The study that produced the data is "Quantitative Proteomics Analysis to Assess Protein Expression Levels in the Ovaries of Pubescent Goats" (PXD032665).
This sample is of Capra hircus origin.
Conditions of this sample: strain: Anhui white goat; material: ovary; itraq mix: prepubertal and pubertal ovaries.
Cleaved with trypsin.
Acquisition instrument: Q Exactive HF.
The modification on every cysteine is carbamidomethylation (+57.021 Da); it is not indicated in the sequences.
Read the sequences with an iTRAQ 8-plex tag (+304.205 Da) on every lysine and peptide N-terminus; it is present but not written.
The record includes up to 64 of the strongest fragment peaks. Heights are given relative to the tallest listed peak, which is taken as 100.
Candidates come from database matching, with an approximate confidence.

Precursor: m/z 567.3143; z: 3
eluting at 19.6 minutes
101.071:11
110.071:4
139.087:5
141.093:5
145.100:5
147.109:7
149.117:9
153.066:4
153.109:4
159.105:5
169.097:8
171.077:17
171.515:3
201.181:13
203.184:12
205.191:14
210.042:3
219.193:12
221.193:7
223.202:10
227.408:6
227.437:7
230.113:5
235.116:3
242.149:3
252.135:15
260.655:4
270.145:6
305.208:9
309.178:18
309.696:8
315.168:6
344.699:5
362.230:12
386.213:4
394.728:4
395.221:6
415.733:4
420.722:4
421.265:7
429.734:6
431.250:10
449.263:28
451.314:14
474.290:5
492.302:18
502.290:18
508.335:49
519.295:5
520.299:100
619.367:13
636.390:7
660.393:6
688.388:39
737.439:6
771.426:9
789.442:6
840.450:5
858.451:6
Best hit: GSAPATSSTQGK (prob. 99%)
Modified residues: only the fixed ones | Molecular formula: C57[13C]14H122N20[15N]2O25 | Theoretical neutral mass: 1698.9362 Da | Error: -8.9 ppm | Matched intensity: 59% | Bonds covered: 8 of 11 | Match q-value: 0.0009 | Observed mass: 1698.921 Da | Residues the ladder does not order: P4-A5, T6-S8
Assignments:
451.314: y1+ +K
508.335: y2+ +G
636.390: y3+ +Q
737.439: y4+ +T
362.230: b1+ +G
449.263: b2+ +S
520.299: b3+ +A
688.388: b5+ +PA
619.367: y3-NH3+
431.250: b2-H2O+
502.290: b3-H2O+
771.426: b6-H2O+
858.451: b7-H2O+
421.265: a2+
492.302: a3+
660.393: a5+
169.097: int AP
230.113: int TQ
270.145: int PAT
101.071: imm(Q)
305.208: whole tag